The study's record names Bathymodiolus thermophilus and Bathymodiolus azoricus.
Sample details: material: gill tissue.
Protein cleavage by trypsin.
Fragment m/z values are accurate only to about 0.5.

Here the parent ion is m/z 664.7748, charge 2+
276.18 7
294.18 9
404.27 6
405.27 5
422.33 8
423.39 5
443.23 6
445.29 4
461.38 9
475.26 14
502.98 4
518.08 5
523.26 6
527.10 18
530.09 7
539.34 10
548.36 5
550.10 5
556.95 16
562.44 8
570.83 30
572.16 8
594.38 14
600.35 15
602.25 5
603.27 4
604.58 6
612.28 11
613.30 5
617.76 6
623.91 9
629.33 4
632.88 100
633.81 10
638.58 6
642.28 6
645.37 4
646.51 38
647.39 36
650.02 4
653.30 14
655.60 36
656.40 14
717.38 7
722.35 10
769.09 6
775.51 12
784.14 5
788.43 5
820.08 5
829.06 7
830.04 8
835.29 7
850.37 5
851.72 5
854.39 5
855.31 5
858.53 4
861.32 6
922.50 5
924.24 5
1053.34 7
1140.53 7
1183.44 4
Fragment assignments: {"404.27": "y3 +QEK", "475.26": "y4 +A", "612.28": "y5 +H", "775.51": "y6 +Y", "922.50": "y7 +M(ox)", "1140.53": "y9 +SM", "570.83": "y9++", "717.38": "b6", "854.39": "b7 +H", "594.38": "y5-H2O", "527.10": "y8++ or b9++", "655.60": "precursor-H2O++", "613.30": "y5 13C"}
Candidate sequences:
- GMSMM(ox)YHAQEK, more likely than not
- GMSM(ox)MYHAQEK, less likely
The doubt is over which residue is modified.
Neutral mass: 1327.535 Da